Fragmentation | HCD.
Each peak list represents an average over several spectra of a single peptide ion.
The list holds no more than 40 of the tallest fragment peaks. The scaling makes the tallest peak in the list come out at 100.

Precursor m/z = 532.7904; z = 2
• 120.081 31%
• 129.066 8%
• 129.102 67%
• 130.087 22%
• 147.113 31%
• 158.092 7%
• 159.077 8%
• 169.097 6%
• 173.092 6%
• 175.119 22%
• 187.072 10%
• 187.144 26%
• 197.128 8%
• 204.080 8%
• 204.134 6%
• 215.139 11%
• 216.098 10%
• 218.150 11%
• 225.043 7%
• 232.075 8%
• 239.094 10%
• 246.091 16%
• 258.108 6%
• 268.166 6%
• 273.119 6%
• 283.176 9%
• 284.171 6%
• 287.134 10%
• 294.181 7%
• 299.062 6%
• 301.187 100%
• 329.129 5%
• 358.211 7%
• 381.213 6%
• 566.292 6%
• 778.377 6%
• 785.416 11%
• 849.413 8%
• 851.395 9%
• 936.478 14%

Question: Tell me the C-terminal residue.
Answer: Lysine (K)

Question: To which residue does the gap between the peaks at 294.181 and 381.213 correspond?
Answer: They sit 87.032 apart, and that matches serine (S) (residue mass 87.032).

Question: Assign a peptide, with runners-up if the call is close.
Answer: KGAELANSFK, probability 0.99

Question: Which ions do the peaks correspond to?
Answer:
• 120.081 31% [imm F]
• 129.066 8% [?]
• 129.102 67% [y1-H2O]
• 130.087 22% [y1-NH3]
• 147.113 31% [y1]
• 158.092 7% [?]
• 159.077 8% [?]
• 169.097 6% [b2-NH3]
• 173.092 6% [?]
• 175.119 22% [?]
• 187.072 10% [?]
• 187.144 26% [?]
• 197.128 8% [?]
• 204.080 8% [?]
• 204.134 6% [?]
• 215.139 11% [?]
• 216.098 10% [?]
• 218.150 11% [?]
• 225.043 7% [?]
• 232.075 8% [?]
• 239.094 10% [?]
• 246.091 16% [?]
• 258.108 6% [internal-GAE]
• 268.166 6% [?]
• 273.119 6% [internal-ANS]
• 283.176 9% [?]
• 284.171 6% [?]
• 287.134 10% [?]
• 294.181 7% [y2]
• 299.062 6% [?]
• 301.187 100% [?]
• 329.129 5% [?]
• 358.211 7% [?]
• 381.213 6% [y3]
• 566.292 6% [y5]
• 778.377 6% [?]
• 785.416 11% [?]
• 849.413 8% [?]
• 851.395 9% [?]
• 936.478 14% [y9]